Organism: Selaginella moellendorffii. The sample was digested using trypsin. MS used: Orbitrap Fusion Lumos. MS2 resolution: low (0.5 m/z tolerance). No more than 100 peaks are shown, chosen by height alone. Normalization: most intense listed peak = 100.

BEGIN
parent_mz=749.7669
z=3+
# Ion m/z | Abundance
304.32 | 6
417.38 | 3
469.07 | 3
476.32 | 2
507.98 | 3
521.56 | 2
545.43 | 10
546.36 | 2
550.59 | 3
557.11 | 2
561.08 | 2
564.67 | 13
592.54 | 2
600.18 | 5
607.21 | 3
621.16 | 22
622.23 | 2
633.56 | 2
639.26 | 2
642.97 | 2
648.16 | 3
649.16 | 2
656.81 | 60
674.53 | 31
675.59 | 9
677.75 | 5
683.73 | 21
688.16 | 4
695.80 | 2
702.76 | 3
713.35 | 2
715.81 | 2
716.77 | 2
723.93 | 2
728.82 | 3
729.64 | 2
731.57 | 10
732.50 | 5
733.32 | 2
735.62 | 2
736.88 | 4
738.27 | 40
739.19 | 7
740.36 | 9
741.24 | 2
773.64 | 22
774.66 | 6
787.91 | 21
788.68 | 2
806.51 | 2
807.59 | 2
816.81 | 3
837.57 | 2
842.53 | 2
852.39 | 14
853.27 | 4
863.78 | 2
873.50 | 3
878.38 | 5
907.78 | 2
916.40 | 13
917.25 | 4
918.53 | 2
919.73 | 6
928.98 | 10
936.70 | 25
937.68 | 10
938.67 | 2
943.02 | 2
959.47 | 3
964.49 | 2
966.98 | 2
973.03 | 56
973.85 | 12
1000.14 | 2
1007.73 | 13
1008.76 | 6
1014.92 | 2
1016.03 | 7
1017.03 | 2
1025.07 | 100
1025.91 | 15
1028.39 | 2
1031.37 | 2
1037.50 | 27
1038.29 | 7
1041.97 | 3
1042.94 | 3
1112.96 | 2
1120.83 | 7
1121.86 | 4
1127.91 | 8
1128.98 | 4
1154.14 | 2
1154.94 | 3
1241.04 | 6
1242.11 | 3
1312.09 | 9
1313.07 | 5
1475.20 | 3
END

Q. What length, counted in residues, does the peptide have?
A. The peptide is 19 residues long.

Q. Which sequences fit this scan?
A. AQPILLQHLLLAYVEQLER, very strong

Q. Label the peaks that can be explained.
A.
ion	m/z
y17++	1025.07
b12++	656.81
b17++	973.03
b13++	738.27
y5	674.53
b18++	1037.50
y7	936.70
y6	773.64
b11++	621.16
b14++	787.91
y17+++	683.73
b15++	852.39
b16++	916.40
b10++	564.67
y8	1007.73
y7 13C	937.68
y4	545.43
b12	1312.09
y5 13C	675.59
b10	1127.91
y9	1120.83
b11	1241.04
y8 13C	1008.76
y6 13C	774.66
y2	304.32
b12 13C	1313.07
b10 13C	1128.98
y9 13C	1121.86
b9++	507.98
y3	417.38
b13	1475.20
b11 13C	1242.11
b9	1014.92
y4 13C	546.36

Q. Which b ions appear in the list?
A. b9, b10, b11, b12, b13, b14, b15, b16, b17 and b18.

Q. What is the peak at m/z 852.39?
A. m/z 852.39 is identified as b15++, representing the first 15 residues (AQPILLQHLLLAYVE), charge 2+.